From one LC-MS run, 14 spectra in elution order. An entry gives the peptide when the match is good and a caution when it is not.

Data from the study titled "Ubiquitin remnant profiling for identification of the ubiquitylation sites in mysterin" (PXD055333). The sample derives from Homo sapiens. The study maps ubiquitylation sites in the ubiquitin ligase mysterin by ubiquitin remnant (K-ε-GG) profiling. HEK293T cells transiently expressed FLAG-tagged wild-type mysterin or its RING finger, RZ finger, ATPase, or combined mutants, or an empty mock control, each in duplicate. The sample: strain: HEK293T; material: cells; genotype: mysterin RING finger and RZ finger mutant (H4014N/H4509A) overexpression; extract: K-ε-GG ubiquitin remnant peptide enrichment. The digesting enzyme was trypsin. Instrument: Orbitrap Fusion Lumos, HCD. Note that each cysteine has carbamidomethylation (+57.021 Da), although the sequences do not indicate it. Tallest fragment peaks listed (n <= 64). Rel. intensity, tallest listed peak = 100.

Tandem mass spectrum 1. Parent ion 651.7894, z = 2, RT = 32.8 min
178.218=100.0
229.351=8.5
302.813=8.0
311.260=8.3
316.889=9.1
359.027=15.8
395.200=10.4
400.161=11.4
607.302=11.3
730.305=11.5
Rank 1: NSEK[GG]YGDGYR (prob. 0.60)
Measured neutral mass: 1301.564 Da
Ion assignments:
178.218=100.0 [?]
229.351=8.5 [?]
302.813=8.0 [?]
311.260=8.3 [?]
316.889=9.1 [?]
359.027=15.8 [?]
395.200=10.4 [y3]
400.161=11.4 [?]
607.302=11.3 [?]
730.305=11.5 [y6]

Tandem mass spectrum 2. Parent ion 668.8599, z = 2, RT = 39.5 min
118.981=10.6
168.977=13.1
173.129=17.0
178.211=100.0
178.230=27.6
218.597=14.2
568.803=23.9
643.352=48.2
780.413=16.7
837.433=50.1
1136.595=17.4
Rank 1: TVWLGHPEK[GG]R (prob. 0.90)
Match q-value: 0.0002 | Measured neutral mass: 1335.705 Da
Ion assignments:
118.981=10.6 [?]
168.977=13.1 [?]
173.129=17.0 [a2]
178.211=100.0 [?]
178.230=27.6 [?]
218.597=14.2 [?]
568.803=23.9 [y8^2]
643.352=48.2 [y4]
780.413=16.7 [y5]
837.433=50.1 [y6]
1136.595=17.4 [y8]

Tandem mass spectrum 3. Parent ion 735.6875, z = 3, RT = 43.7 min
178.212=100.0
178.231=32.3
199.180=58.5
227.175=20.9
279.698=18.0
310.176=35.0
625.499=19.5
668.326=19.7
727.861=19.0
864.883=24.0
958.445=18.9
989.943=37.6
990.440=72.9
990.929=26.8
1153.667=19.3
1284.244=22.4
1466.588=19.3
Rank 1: LIYSGK[GG]QM[Oxidation]NDEKTAADYK (prob. 0.30); alternatively LIYSGKQM[Oxidation]NDEK[GG]TAADYK (prob. 0.30)
Too few site-determining ions to place the modification firmly.
Measured neutral mass: 2204.041 Da
Ion assignments for the leading candidate:
178.212=100.0 [?]
178.231=32.3 [?]
199.180=58.5 [a2]
227.175=20.9 [b2]
279.698=18.0 [?]
310.176=35.0 [y2]
625.499=19.5 [?]
668.326=19.7 [y6]
727.861=19.0 [?]
864.883=24.0 [?]
958.445=18.9 [?]
989.943=37.6 [y16^2]
990.440=72.9 [y16^2 iso1]
990.929=26.8 [?]
1153.667=19.3 [?]
1284.244=22.4 [?]
1466.588=19.3 [?]

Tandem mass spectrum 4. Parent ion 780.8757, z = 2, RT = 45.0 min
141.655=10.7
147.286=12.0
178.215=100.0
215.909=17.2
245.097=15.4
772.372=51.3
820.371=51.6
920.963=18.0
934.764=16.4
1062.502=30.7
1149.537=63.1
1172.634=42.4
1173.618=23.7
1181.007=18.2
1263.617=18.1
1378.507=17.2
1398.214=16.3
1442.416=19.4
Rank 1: SPNLSK[GG]CGEELGR (prob. 0.90)
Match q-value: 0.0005 | Measured neutral mass: 1559.737 Da
Ion assignments:
141.655=10.7 [?]
147.286=12.0 [?]
178.215=100.0 [?]
215.909=17.2 [?]
245.097=15.4 [?]
772.372=51.3 [precursor-NH3^2]
820.371=51.6 [y7]
920.963=18.0 [?]
934.764=16.4 [?]
1062.502=30.7 [y8]
1149.537=63.1 [y9]
1172.634=42.4 [?]
1173.618=23.7 [?]
1181.007=18.2 [?]
1263.617=18.1 [?]
1378.507=17.2 [?]
1398.214=16.3 [?]
1442.416=19.4 [?]

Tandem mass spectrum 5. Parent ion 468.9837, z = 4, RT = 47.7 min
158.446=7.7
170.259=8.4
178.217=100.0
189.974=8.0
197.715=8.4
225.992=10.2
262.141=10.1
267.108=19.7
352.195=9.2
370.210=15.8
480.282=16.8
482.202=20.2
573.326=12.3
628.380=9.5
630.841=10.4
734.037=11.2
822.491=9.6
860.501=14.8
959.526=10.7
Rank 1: HESQMDSVVK[GG]DLKDK (prob. 0.60); alternatively HESQMDSVVKDLK[GG]DK (prob. 0.40)
Too few site-determining ions to place the modification firmly.
Measured neutral mass: 1871.906 Da
Ion assignments for the leading candidate:
158.446=7.7 [?]
170.259=8.4 [?]
178.217=100.0 [?]
189.974=8.0 [?]
197.715=8.4 [?]
225.992=10.2 [?]
262.141=10.1 [y2]
267.108=19.7 [b2]
352.195=9.2 [?]
370.210=15.8 [?]
480.282=16.8 [y7^2]
482.202=20.2 [b4]
573.326=12.3 [y9^2]
628.380=9.5 [?]
630.841=10.4 [y10^2]
734.037=11.2 [?]
822.491=9.6 [?]
860.501=14.8 [y6]
959.526=10.7 [?]

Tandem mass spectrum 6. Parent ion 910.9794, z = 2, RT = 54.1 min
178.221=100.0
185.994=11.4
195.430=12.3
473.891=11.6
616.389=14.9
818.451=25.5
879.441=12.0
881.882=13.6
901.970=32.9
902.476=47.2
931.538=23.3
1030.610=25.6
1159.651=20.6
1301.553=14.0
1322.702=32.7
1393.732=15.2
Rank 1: QVAEAYEVLSDAKK[GG]R (prob. 0.50); alternatively QVAEAYEVLSDAK[GG]KR (prob. 0.50)
Too few site-determining ions to place the modification firmly.
Measured neutral mass: 1819.944 Da
Ion assignments for the leading candidate:
178.221=100.0 [?]
185.994=11.4 [?]
195.430=12.3 [?]
473.891=11.6 [?]
616.389=14.9 [y4]
818.451=25.5 [y6]
879.441=12.0 [?]
881.882=13.6 [?]
901.970=32.9 [precursor-H2O^2]
902.476=47.2 [precursor-NH3^2]
931.538=23.3 [y7]
1030.610=25.6 [y8]
1159.651=20.6 [y9]
1301.553=14.0 [?]
1322.702=32.7 [y10]
1393.732=15.2 [y11]

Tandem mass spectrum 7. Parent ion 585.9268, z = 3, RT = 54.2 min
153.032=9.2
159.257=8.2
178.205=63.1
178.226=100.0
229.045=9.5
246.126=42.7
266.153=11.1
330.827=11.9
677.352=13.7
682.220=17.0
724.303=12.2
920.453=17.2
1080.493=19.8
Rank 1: CIELCCGSVK[GG]EMR (prob. 0.90)
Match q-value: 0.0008 | Measured neutral mass: 1754.759 Da
Ion assignments:
153.032=9.2 [?]
159.257=8.2 [?]
178.205=63.1 [?]
178.226=100.0 [?]
229.045=9.5 [?]
246.126=42.7 [a2]
266.153=11.1 [?]
330.827=11.9 [?]
677.352=13.7 [y4]
682.220=17.0 [?]
724.303=12.2 [?]
920.453=17.2 [y7]
1080.493=19.8 [y8]

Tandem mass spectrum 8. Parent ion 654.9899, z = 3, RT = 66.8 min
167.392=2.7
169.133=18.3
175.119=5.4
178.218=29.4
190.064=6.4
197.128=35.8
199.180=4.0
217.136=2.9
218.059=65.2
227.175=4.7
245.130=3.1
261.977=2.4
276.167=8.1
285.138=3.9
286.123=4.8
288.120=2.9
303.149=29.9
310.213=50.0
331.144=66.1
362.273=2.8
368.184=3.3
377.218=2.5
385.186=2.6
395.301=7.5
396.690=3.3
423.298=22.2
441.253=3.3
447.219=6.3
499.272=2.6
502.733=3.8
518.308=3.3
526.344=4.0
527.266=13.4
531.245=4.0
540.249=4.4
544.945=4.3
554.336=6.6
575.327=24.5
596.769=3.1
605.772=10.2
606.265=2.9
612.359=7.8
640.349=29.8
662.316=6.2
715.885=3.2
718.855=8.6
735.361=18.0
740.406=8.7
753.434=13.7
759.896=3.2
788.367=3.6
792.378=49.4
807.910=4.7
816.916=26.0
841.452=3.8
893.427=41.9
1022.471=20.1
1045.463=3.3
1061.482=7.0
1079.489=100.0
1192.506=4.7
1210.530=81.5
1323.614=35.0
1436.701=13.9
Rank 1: CGIPVIIMGETGCGK[GG]TR (prob. 0.99)
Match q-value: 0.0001 | Measured neutral mass: 1961.948 Da
Ion assignments:
167.392=2.7 [?]
169.133=18.3 [internal PV-CO]
175.119=5.4 [y1]
178.218=29.4 [?]
190.064=6.4 [a2]
197.128=35.8 [internal PV]
199.180=4.0 [internal II-CO]
217.136=2.9 [internal IM-CO]
218.059=65.2 [b2]
227.175=4.7 [internal II]
245.130=3.1 [internal IM]
261.977=2.4 [?]
276.167=8.1 [y2]
285.138=3.9 [?]
286.123=4.8 [?]
288.120=2.9 [internal GET]
303.149=29.9 [a3]
310.213=50.0 [internal IPV]
331.144=66.1 [b3]
362.273=2.8 [?]
368.184=3.3 [y5^2]
377.218=2.5 [?]
385.186=2.6 [?]
395.301=7.5 [?]
396.690=3.3 [y6^2]
423.298=22.2 [internal IPVI]
441.253=3.3 [?]
447.219=6.3 [y7^2]
499.272=2.6 [a5]
502.733=3.8 [y8-H2O^2]
518.308=3.3 [y3]
526.344=4.0 [?]
527.266=13.4 [b5]
531.245=4.0 [y9-H2O^2]
540.249=4.4 [y9^2]
544.945=4.3 [y14^3]
554.336=6.6 [internal PVIIM]
575.327=24.5 [y4]
596.769=3.1 [y10-H2O^2]
605.772=10.2 [y10^2]
606.265=2.9 [?]
612.359=7.8 [?]
640.349=29.8 [b6]
662.316=6.2 [y11^2]
715.885=3.2 [?]
718.855=8.6 [y12^2]
735.361=18.0 [y5]
740.406=8.7 [?]
753.434=13.7 [b7]
759.896=3.2 [?]
788.367=3.6 [?]
792.378=49.4 [y6]
807.910=4.7 [y14-H2O^2]
816.916=26.0 [y14^2]
841.452=3.8 [?]
893.427=41.9 [y7]
1022.471=20.1 [y8]
1045.463=3.3 [?]
1061.482=7.0 [y9-H2O]
1079.489=100.0 [y9]
1192.506=4.7 [?]
1210.530=81.5 [y10]
1323.614=35.0 [y11]
1436.701=13.9 [y12]

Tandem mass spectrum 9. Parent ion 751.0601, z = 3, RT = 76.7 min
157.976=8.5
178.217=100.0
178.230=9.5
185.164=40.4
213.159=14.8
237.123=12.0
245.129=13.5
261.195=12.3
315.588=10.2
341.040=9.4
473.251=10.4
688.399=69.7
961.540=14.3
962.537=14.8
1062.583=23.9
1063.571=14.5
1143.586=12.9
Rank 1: VIEDVAFACALTSSVPTTK[GG]K (prob. 0.55)
Measured neutral mass: 2250.158 Da
Ion assignments:
157.976=8.5 [?]
178.217=100.0 [?]
178.230=9.5 [?]
185.164=40.4 [a2]
213.159=14.8 [b2]
237.123=12.0 [?]
245.129=13.5 [?]
261.195=12.3 [?]
315.588=10.2 [?]
341.040=9.4 [?]
473.251=10.4 [?]
688.399=69.7 [y5]
961.540=14.3 [y8]
962.537=14.8 [y8 iso1]
1062.583=23.9 [y9]
1063.571=14.5 [?]
1143.586=12.9 [?]

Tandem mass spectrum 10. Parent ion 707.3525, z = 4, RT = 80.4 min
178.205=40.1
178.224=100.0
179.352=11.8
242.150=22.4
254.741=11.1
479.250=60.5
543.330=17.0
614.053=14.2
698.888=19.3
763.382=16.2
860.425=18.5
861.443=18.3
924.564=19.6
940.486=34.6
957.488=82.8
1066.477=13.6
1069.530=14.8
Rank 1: IQEMTK[GG]LGHELMLCAPDDQELLK (prob. 0.60)
Measured neutral mass: 2825.381 Da
Ion assignments:
178.205=40.1 [?]
178.224=100.0 [?]
179.352=11.8 [?]
242.150=22.4 [b2]
254.741=11.1 [?]
479.250=60.5 [y8^2]
543.330=17.0 [?]
614.053=14.2 [?]
698.888=19.3 [?]
763.382=16.2 [b12^2]
860.425=18.5 [y7]
861.443=18.3 [?]
924.564=19.6 [?]
940.486=34.6 [b7-H2O]
957.488=82.8 [y8]
1066.477=13.6 [?]
1069.530=14.8 [?]

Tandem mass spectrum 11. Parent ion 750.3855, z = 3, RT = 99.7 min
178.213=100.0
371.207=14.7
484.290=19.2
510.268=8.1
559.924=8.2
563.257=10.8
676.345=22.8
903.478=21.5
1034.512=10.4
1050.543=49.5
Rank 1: AGK[GG]IPEEFNVFNLIQEMR (prob. 0.90)
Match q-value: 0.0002 | Measured neutral mass: 2248.135 Da
Ion assignments:
178.213=100.0 [?]
371.207=14.7 [b3]
484.290=19.2 [b4]
510.268=8.1 [?]
559.924=8.2 [?]
563.257=10.8 [y4]
676.345=22.8 [y5]
903.478=21.5 [y7]
1034.512=10.4 [?]
1050.543=49.5 [y8]

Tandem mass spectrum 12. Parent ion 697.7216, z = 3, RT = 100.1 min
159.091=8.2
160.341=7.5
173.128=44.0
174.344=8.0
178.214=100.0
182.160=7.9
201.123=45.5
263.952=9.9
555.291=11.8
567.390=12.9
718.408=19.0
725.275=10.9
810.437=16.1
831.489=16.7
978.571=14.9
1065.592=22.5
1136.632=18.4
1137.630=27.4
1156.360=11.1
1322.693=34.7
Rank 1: SLVTASPLWASFLESLK[GG]K (prob. 0.85)
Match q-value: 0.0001 | Measured neutral mass: 2090.143 Da
Ion assignments:
159.091=8.2 [immonium W]
160.341=7.5 [?]
173.128=44.0 [a2]
174.344=8.0 [?]
178.214=100.0 [?]
182.160=7.9 [?]
201.123=45.5 [b2]
263.952=9.9 [?]
555.291=11.8 [internal PLWAS]
567.390=12.9 [?]
718.408=19.0 [y5]
725.275=10.9 [?]
810.437=16.1 [y13^2]
831.489=16.7 [y6]
978.571=14.9 [y7]
1065.592=22.5 [y8]
1136.632=18.4 [y9]
1137.630=27.4 [?]
1156.360=11.1 [?]
1322.693=34.7 [y10]

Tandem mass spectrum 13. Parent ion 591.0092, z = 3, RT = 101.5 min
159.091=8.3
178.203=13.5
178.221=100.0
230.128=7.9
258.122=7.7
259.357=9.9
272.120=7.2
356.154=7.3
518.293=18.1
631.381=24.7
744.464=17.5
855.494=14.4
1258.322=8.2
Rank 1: WALSSLLQQLLK[GG]EK (prob. 0.85)
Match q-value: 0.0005 | Measured neutral mass: 1770.006 Da
Ion assignments:
159.091=8.3 [immonium W]
178.203=13.5 [?]
178.221=100.0 [?]
230.128=7.9 [a2]
258.122=7.7 [b2]
259.357=9.9 [?]
272.120=7.2 [?]
356.154=7.3 [?]
518.293=18.1 [y3]
631.381=24.7 [y4]
744.464=17.5 [y5]
855.494=14.4 [y6-NH3]
1258.322=8.2 [?]

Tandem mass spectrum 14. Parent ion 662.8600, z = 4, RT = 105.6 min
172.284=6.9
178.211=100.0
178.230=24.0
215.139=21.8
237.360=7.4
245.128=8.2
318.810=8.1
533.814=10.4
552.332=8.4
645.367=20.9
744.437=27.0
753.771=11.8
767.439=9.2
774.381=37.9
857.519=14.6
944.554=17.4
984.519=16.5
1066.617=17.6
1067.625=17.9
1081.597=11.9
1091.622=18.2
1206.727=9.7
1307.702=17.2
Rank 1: RVM[Oxidation]EELPLMLLSEFSLVDK[GG]LR (prob. 0.90)
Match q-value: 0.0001 | Measured neutral mass: 2647.411 Da
Ion assignments:
172.284=6.9 [?]
178.211=100.0 [?]
178.230=24.0 [?]
215.139=21.8 [?]
237.360=7.4 [?]
245.128=8.2 [?]
318.810=8.1 [?]
533.814=10.4 [?]
552.332=8.4 [?]
645.367=20.9 [y4]
744.437=27.0 [y5]
753.771=11.8 [?]
767.439=9.2 [y12^2]
774.381=37.9 [b6]
857.519=14.6 [y6]
944.554=17.4 [y7]
984.519=16.5 [b8]
1066.617=17.6 [?]
1067.625=17.9 [?]
1081.597=11.9 [?]
1091.622=18.2 [y8]
1206.727=9.7 [?]
1307.702=17.2 [y10]